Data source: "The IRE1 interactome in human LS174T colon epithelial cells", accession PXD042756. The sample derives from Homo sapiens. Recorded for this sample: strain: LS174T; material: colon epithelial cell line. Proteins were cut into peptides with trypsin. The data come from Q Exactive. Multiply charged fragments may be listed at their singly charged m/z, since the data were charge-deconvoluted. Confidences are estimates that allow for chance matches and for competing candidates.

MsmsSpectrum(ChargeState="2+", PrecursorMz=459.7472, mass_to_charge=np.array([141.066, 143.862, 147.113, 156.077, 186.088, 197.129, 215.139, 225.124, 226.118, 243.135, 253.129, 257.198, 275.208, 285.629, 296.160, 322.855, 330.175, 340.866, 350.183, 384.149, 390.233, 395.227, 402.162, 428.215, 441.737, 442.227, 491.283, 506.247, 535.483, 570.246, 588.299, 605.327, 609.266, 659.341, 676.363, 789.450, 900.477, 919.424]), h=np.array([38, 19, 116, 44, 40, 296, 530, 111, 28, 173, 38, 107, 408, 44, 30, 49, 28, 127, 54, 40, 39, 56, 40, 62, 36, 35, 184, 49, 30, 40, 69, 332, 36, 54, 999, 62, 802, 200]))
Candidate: ELANTDKK
ID confidence: almost certain, 99%
Mods: none; Elemental formula: C38H67N11O15; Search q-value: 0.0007; Precursor neutral mass: 917.480 Da; Residues the ladder does not order: none
Matched peaks: 147.113 y1, 275.208 y2, 390.233 y3, 491.283 y4, 605.327 y5, 676.363 y6, 789.450 y7, 395.227 y7++, 243.135 b2, 428.215 b4, 257.198 y2-H2O, 588.299 y5-NH3, 659.341 y6-NH3, 330.175 y6-NH3++, 225.124 b2-H2O, 296.160 b3-H2O, 215.139 a2, 186.088 internal-AN, 402.162 internal-ANTD